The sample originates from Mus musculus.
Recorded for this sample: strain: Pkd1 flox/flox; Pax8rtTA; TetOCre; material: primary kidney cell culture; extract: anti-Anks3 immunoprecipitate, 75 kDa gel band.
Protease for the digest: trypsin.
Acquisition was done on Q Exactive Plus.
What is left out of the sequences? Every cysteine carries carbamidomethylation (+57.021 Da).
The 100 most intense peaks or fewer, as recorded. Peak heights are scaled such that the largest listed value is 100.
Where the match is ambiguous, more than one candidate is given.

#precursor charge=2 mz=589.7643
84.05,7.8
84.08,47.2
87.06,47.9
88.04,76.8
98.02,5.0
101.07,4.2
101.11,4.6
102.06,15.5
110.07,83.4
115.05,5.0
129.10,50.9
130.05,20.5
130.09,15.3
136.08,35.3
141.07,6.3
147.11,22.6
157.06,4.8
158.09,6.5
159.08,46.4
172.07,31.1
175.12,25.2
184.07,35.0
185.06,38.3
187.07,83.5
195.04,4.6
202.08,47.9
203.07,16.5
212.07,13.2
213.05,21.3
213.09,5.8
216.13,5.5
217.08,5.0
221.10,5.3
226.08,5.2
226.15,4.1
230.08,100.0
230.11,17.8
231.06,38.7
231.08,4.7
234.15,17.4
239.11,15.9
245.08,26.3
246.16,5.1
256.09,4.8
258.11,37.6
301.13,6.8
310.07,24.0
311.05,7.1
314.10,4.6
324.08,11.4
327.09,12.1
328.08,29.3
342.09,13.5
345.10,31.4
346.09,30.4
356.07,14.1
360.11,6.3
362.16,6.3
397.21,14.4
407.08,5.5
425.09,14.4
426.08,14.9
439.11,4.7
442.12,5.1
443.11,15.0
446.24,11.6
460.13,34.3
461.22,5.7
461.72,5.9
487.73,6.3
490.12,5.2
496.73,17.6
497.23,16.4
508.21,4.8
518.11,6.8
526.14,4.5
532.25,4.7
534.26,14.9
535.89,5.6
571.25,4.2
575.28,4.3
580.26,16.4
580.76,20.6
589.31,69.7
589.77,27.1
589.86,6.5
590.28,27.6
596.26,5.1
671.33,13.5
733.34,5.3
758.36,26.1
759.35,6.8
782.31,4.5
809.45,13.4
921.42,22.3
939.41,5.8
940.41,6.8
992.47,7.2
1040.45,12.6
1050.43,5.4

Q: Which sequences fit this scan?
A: DAAYSHHYSK [99%]

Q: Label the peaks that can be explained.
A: b2 (187.07), immonium H (110.07), a1 (88.04), y1-18 (129.10), immonium K-17 (84.08), a2 (159.08), b3 (258.11), immonium Y (136.08), parent^2 (589.77), y6 (758.36), y1 (147.11), y7 (921.42), parent-18^2 (580.76), a3 (230.11), y8^2 (496.73), y2 (234.15), y8^2+i (497.23), y1-17 (130.09), y4 (534.26), y3 (397.21), y5 (671.33), y8 (992.47), internal-SHH (362.16), y8-18^2 (487.73), y7^2+i (461.72), y7^2 (461.22), y2-18 (216.13), b5 (508.21), y9^2 (532.25), immonium K (101.11), b7 (782.31)

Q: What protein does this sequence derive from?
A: Protein mono-ADP-ribosyltransferase PARP12 (Parp12, Q8BZ20), residues 610 to 619.

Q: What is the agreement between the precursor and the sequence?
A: The mass error is -1.0 ppm, as the calculated m/z is 589.7649.

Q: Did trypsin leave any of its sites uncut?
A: Count: 0.